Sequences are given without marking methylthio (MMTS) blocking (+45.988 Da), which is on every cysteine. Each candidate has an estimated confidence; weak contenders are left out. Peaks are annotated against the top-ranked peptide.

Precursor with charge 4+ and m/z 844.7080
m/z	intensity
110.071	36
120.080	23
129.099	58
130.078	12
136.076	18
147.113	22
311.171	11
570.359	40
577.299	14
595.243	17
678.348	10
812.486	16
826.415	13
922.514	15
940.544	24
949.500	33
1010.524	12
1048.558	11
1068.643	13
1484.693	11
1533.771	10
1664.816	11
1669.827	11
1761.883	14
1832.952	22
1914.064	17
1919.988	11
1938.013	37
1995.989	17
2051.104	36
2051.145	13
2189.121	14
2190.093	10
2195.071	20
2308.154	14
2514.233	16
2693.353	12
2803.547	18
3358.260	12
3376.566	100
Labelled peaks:
* 147.11 = y1 +K
* 570.36 = y5
* 812.49 = y7 +EI
* 940.54 = y8 +Q
* 1068.64 = y9 +K
* 1914.06 = y17
* 2051.15 = y18 +H
* 2803.55 = y25
* 826.42 = b9
* 1010.52 = b11 +LA
* 1533.77 = b15
* 1761.88 = b17 +VE
* 1832.95 = b18 +A
* 1995.99 = b19 +Y
* 2195.07 = b21 +QA
* 2308.15 = b22 +L
* 2693.35 = b25 +KQE
* 311.17 = int(PVN)
* 110.07 = imm(H)
* 136.08 = imm(Y)
Putative IDs:
* GASDNKGPVLAW(ox)LHAVEAYQALKQEIPVNIK	favoured
* GASDNKGPVLAWLH(ox)AVEAYQALKQEIPVNIK	outside chance
The site of the modification is ambiguous.

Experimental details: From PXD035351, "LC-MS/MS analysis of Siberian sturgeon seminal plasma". The sample analysed here came from Acipenser baerii. The sample: material: seminal plasma; treatment: LH-RH injection. Enzyme used for proteolysis: trypsin. Instrument: Orbitrap Exploris 480.